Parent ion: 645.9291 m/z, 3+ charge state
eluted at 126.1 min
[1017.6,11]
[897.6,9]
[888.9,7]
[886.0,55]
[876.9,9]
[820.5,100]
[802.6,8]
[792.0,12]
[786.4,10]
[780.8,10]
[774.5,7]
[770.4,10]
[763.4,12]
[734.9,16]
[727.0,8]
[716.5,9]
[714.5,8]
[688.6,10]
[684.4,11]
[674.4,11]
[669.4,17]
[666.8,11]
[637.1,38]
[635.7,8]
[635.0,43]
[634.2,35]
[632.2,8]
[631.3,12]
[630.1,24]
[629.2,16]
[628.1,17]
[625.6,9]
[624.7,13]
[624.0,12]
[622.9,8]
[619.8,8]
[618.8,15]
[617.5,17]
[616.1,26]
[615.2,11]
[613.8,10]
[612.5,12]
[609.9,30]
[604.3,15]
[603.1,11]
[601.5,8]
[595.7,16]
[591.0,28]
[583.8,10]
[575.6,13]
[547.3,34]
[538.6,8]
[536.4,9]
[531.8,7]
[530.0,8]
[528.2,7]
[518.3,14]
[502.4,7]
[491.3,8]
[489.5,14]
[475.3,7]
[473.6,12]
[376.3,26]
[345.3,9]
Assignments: 770.4 is y9, 345.3 is b1 +(tmt)-D, 774.5 is b6, 518.3 is b9^2 +M(ox)GG, 583.8 is b10^2 +M, 612.5 is b11^2 +G, 669.4 is b13^2 +GG, 734.9 is b14^2 +M, 763.4 is b15^2 +G, 792.0 is b16^2 +G, 820.5 is b17^2 +G, 886.0 is b18^2 +M
Candidate: (tmt)-DPGM(ox)GAM(ox)GGMGGGMGGGMF [about even]; or (tmt)-DPGMGAMGGM(ox)GGGM(ox)GGGMF [less likely]
Measured neutral mass: 1934.765 Da

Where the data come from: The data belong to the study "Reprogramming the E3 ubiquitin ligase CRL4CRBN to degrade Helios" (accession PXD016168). This one is from Homo sapiens. Conditions of this sample: run type: fraction series; strain: Jurkat; material: cells; health: T-cell acute lymphoblastic leukemia cell line; time: 4 hours; tmt channels: vehicle (DMSO) x3, ALV1 1 µM, ALV2 1 µM; fraction: 16. Proteins were digested with trypsin. The instrument in this experiment was Orbitrap Fusion Lumos; ions were fragmented by CID. Fragment m/z values are accurate only to about 0.5.